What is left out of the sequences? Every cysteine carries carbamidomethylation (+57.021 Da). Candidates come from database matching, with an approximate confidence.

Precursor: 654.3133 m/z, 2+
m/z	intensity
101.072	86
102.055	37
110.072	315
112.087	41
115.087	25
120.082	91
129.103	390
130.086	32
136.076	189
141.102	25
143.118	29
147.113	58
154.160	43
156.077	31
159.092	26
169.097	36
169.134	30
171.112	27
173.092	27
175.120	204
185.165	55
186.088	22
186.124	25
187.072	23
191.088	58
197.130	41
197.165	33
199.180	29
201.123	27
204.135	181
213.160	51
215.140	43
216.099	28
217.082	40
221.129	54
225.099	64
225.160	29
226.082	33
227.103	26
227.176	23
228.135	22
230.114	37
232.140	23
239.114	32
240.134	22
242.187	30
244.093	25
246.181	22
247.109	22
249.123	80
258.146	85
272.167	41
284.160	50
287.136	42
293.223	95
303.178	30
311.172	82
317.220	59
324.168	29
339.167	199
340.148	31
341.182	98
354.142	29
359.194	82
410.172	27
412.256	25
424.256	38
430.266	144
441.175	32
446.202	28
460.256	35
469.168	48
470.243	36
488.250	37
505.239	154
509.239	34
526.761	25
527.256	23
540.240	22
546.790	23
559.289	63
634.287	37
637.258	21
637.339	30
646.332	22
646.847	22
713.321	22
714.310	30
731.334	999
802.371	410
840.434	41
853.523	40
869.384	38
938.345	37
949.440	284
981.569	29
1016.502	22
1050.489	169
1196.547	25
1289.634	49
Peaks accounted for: 102.055: Imm-E, 112.087: Imm-R-17, 120.082: Imm-F, 141.102: internal-AP-28, 143.118: internal-GL-28, 169.097: internal-AP, 171.112: internal-GL, 175.120: y1, 187.072: internal-EG, 197.130: internal-LT-18, 215.140: internal-LT, 217.082: internal-SE, 221.129: internal-TF-28, 226.082: internal-EGG-18, 227.103: internal-PE, 240.134: b3-18, 244.093: internal-EGG, 249.123: internal-TF, 258.146: b3, 287.136: y2-17, 341.182: b4-18, 359.194: b4, 488.250: b5-18, 505.239: y5, 559.289: b6-18, 634.287: y6, 713.321: y7-18, 714.310: y7-17, 731.334: y7, 802.371: y8, 949.440: y9, 1050.489: y10
Suggested sequence: SGLTFAPEGGSER (prob. 99%)
Modifications: none
Monoisotopic mass: 1306.6153 Da
Mass error: -2.5 ppm
Cleavages seen: 7 of 12
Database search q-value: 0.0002
Protein: Radical SAM superfamily protein (SRIMR7_27150, A0ABY3Z8I3)
Position in protein: 375-387
Precursor neutral mass: 1306.612 Da

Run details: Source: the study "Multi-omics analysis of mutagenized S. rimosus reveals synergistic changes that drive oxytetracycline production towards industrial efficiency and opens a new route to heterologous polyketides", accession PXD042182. The sample was taken from Streptomyces rimosus subsp. rimosus. Sample details: material: cells. Protein cleavage by trypsin. Measurements were performed with Q Exactive HF as the instrument. Note that fragments of known charge are reported as if singly charged.